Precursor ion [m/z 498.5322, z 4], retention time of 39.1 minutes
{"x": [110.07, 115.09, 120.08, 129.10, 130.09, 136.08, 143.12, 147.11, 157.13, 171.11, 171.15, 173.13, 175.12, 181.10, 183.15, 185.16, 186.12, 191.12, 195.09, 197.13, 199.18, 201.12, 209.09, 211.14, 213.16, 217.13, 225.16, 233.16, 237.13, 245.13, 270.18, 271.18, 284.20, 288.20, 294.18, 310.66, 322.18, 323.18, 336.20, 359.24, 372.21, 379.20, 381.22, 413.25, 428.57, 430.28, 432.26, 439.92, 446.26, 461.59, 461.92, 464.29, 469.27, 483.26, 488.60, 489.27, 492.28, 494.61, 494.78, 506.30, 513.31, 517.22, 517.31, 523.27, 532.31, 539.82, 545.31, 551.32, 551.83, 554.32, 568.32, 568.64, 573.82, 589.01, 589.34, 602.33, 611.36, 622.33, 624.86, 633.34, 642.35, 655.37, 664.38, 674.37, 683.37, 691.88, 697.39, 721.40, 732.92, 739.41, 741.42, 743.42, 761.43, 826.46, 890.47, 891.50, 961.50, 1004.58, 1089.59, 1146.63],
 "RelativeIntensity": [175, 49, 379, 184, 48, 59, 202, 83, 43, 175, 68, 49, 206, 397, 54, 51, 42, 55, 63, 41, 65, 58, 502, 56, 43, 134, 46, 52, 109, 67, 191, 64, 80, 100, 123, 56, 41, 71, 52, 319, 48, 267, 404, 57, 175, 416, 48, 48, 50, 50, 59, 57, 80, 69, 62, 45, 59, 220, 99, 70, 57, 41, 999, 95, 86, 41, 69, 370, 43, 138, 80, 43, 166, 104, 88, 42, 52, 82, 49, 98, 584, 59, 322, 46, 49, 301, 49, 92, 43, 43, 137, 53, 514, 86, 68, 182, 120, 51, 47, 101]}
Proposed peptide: EPLGLVVHGKAEPFSAALR 99%
Modified residues: none
Chemical formula: C91H147N25O25
Monoisotopic mass: 1990.1000 Da
Explained intensity: 70%
Backbone bonds with an ion: 17 of 18
What each peak is: immonium H (110.07); immonium F (120.08); int(LG-CO) (143.12); int(LG) (171.11); y1+ (175.12); int(PL-CO) (183.15); int(LV-CO) (185.16); int(GK) (186.12); int(HG) (195.09); b2-H2O+ (209.09); int(PL) (211.14); int(LV) (213.16); int(PF-CO) (217.13); int(VH) (237.13); int(PF) (245.13); int(GLV) (270.18); y2-NH3+ (271.18); int(LGL) (284.20); y2+ (288.20); b3-H2O+ (322.18); int(HGK) (323.18); int(VVH) (336.20); y3+ (359.24); y7-H2O++ (372.21); b4-H2O+ (379.20); y7++ (381.22); y4-NH3+ (413.25); y12+++ (428.57); y4+ (430.28); y13+++ (461.59); b14+++ (492.28); y14+++ (494.61); y5+ (517.31); y15+++ (532.31); y10++ (545.31); b17+++ (568.64); y11++ (573.82); y17+++ (589.01); y12-H2O++ (633.34); y12++ (642.35); b13-H2O++ (655.37); y6+ (664.38); y13-NH3++ (683.37); y13++ (691.88); y14++ (741.42); y7-H2O+ (743.42); y7+ (761.43); y16++ (826.46); y8+ (890.47); y9+ (961.50); y10+ (1089.59); y11+ (1146.63)

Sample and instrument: Conditions of this sample: run type: standard. Fragmented by HCD. Source: synthetic peptides.